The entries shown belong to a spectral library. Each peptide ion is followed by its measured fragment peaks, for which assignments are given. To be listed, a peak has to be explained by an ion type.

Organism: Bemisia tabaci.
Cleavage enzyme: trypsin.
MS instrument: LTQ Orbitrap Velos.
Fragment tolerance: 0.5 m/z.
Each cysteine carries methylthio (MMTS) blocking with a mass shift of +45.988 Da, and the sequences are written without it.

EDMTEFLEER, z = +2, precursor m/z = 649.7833
433.34 58 y3
434.36 5 y3 iso1
459.20 21 b4-H2O
462.28 5 y7^2+
527.89 10 y8^2+
546.22 55 y4
547.28 6 y4 iso1
588.13 32 b5-H2O
606.23 11 b5
640.80 24 parent-H2O^2+
675.26 4 y5-H2O
693.32 100 y5
694.31 18 y5 iso1
735.17 38 b6-H2O
736.31 7 b6-H2O iso1
753.27 7 b6
822.34 41 y6
823.34 8 y6 iso1
848.25 27 b7-H2O
849.34 6 b7-H2O iso1
866.30 11 b7
923.35 33 y7
924.44 6 y7 iso1
1054.33 11 y8
1055.38 4 y8 iso1
Confidence: 99%